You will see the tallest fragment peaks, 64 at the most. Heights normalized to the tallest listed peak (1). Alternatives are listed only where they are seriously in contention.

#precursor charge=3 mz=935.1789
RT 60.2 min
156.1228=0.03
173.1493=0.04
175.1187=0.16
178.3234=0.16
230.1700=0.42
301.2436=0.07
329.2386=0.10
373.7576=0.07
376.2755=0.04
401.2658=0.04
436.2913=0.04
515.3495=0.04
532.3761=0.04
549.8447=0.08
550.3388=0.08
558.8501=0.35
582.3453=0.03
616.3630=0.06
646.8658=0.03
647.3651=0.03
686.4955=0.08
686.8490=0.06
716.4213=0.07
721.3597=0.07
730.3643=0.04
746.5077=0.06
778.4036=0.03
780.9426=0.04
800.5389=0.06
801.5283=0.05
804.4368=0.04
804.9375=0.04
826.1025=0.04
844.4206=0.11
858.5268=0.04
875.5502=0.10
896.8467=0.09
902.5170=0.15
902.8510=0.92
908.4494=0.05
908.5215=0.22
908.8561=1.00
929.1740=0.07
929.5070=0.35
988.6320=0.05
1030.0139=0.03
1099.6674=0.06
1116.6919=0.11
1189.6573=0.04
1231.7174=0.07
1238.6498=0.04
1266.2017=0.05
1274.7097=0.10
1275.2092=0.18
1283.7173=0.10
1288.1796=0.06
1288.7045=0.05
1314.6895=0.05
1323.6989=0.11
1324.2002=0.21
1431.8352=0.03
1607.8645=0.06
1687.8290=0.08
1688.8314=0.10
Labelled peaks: 175.12: y1 | 230.17: tag ion | 301.24: a1 | 329.24: b1 | 373.76: y4(2+) | 436.29: b4(2+) | 515.35: y2-NH3 | 532.38: y2 | 549.84: y7-H2O(2+) | 550.34: y7-NH3(2+) | 558.85: y7(2+) | 616.36: y8(2+) | 686.50: b2 | 686.85: b7(2+) | 716.42: y10(2+) | 721.36: b8-H2O(2+) | 730.36: b8(2+) | 746.51: y4 | 780.94: y11(2+) | 800.54: b3 | 844.42: b10(2+) | 858.53: y5-NH3 | 875.55: y5 | 902.52: precursor-H3PO4(3+) | 908.45: b11(2+) | 929.17: precursor-H2O(3+) | 929.51: precursor-NH3(3+) | 988.63: y6 | 1099.67: y7-NH3 | 1116.69: y7 | 1231.72: y8 | 1431.84: y10 | 1687.83: b10 | 1688.83: b10+i
Suggested sequence: (tmt)-VK(tmt)NAY(ph)EESLDQLETLK(tmt)R - confident, 99%
Molecular formula: C112[13C]12H207N27[15N]3O40P
Calculated mass: 2802.5137 Da
Mass error: +0.4 ppm
Explained intensity: 46%
Backbone bonds with an ion: 14 of 16
Source protein: Myosin-4 (Myh4, Q5SX39)
Protein positions: 1488-1504
Species: Mus musculus
Residues the ladder does not order: Y5-E6, T14-L15

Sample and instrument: In terms of species, the sample is from Mus musculus. Sample details: strain: C57BL/6J; material: quadriceps muscle; extract: TiO2 phosphopeptide enrichment (acetyl-lysine flow-through); sex: female; mixed groups: young, aged, aged + Corylin, pooled reference. The protease used was trypsin. Measurements were performed with Orbitrap Fusion Lumos as the instrument.